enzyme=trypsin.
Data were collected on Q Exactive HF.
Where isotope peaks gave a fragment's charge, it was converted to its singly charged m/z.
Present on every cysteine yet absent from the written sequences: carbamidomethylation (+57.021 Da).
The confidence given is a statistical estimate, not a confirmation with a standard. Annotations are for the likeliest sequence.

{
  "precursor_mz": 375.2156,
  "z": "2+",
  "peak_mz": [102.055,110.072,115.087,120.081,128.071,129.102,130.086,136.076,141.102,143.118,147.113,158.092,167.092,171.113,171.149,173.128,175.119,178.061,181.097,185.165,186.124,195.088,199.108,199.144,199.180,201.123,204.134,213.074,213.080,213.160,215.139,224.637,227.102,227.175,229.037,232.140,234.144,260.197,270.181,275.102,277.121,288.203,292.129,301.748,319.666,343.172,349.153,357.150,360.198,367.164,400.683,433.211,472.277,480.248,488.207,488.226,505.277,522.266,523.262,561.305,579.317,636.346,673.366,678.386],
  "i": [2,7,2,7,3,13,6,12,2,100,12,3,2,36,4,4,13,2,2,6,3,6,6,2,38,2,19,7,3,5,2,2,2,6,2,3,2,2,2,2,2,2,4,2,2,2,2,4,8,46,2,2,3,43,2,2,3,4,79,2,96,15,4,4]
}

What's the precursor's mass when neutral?
(m/z − 1.00728) × 2 = 748.417 Da.

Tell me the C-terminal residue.
K, lysine.

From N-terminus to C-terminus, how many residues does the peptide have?
The peptide is 7 residues long.

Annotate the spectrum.
y1 at 147.11; y2 at 204.13; y3 at 367.16; y4 at 480.25; y5 at 579.32; y6 at 678.39; b2 at 171.11; b3 at 270.18; y1-H2O at 129.10; y1-NH3 at 130.09; y2-H2O at 186.12; y3-H2O at 349.15; a2 at 143.12; internal VV-CO at 171.15; internal VL-CO at 185.17; internal VV at 199.14; internal VL at 213.16; internal LM(diox) at 277.12; internal VLM(diox)G at 433.21

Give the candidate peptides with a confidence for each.
AVVLM(diox)GK
Confidence: high
Also possible: n/a

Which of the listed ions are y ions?
y1, y2, y3, y4, y5 and y6.

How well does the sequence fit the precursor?
Using the theoretical m/z of 375.2149, one obtains an error of +1.8 ppm.

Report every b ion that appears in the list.
b2 and b3.